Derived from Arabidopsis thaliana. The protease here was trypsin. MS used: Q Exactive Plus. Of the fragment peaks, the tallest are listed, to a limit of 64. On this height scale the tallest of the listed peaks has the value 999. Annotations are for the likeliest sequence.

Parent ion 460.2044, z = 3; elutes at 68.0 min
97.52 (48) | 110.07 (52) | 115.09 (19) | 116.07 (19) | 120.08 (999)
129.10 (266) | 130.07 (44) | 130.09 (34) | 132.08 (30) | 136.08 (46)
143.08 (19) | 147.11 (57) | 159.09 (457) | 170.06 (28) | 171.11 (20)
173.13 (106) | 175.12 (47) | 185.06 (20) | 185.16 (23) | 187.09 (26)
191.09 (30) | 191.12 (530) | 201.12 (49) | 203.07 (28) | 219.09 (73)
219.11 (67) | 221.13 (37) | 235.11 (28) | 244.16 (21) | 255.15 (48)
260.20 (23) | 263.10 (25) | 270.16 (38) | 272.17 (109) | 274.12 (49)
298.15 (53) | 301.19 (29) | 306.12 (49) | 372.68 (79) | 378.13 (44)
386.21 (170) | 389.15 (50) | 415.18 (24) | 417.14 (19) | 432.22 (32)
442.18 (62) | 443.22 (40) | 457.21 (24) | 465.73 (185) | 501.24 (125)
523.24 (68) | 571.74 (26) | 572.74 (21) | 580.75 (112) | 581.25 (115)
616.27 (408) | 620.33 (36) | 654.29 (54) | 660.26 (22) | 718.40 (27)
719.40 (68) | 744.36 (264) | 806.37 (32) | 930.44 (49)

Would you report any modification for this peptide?
Modifications to report: none.

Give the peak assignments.
imm F = 120.08; imm W = 159.09; y1 = 175.12; a2 = 191.12; FD-CO internal = 235.11; y2-NH3 = 255.15; FD internal = 263.10; y2 = 272.17; y6++ = 372.68; FDD internal = 378.13; y3 = 386.21; DDW internal = 417.14; y7-NH3++ = 457.21; y7++ = 465.73; y4 = 501.24; y8++ = 523.24; y9-H2O++ = 571.74; y9++ = 580.75; y9++ M+1 = 581.25; y5 = 616.27; y10++ = 654.29; y6 = 744.36; y7 = 930.44

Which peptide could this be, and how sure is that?
AFDDWKDDNPR (0.99)

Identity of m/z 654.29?
m/z 654.29 is identified as y10++, representing the last 10 residues (FDDWKDDNPR), charge 2+.

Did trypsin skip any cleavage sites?
1, on the C-terminal side of K6.

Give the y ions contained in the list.
y1, y2, y3, y4, y5, y6, y7, y8, y9 and y10.